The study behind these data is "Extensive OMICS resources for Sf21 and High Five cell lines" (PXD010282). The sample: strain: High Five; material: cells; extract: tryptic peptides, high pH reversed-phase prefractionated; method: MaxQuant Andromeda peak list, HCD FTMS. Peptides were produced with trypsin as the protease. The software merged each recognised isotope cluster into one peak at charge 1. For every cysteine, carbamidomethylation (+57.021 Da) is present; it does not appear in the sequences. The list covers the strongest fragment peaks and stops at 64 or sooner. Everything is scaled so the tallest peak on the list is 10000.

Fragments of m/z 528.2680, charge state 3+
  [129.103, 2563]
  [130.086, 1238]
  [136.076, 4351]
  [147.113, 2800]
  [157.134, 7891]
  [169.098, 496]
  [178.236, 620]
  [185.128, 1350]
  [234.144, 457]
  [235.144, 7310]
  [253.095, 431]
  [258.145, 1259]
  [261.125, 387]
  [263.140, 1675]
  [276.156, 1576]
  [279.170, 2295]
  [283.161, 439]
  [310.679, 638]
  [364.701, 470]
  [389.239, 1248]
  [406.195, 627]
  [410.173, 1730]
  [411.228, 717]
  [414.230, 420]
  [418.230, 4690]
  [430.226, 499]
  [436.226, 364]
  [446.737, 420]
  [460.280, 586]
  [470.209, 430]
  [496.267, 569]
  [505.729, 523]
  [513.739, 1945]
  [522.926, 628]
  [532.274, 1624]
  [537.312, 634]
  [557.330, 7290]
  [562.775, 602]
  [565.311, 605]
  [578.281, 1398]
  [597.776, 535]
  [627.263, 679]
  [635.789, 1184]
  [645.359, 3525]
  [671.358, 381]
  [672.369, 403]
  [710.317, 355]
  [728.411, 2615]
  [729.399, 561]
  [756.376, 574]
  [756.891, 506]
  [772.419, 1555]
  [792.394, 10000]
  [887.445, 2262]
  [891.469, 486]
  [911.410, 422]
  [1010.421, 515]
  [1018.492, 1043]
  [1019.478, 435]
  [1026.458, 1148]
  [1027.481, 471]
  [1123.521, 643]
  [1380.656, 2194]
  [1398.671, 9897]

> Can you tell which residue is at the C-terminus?
The residue is lysine (K).

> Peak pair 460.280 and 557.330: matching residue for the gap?
The two peaks differ by 97.050; this matches proline (P), residue mass 97.053.

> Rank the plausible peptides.
  AIKDHMDTNPALEK, 0.99

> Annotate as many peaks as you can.
129.10: y1-H2O+; 130.09: y1-NH3+; 147.11: y1+; 157.13: a2+; 169.10: int PA; 185.13: b2+; 253.10: int DH; 258.15: y2-H2O+; 276.16: y2+; 279.17: y5++; 283.16: b5++; 389.24: y3+; 406.20: b7++; 411.23: b4-NH3+; 460.28: y4+; 513.74: b9++; 537.31: a5+; 557.33: y5+; 565.31: b5+; 578.28: y10++; 597.78: b11++; 635.79: y11++; 756.38: y13++; 772.42: y7+; 887.45: y8+; 1018.49: y9+; 1026.46: b9+; 1123.52: b10+; 1380.66: y12-H2O+; 1398.67: y12+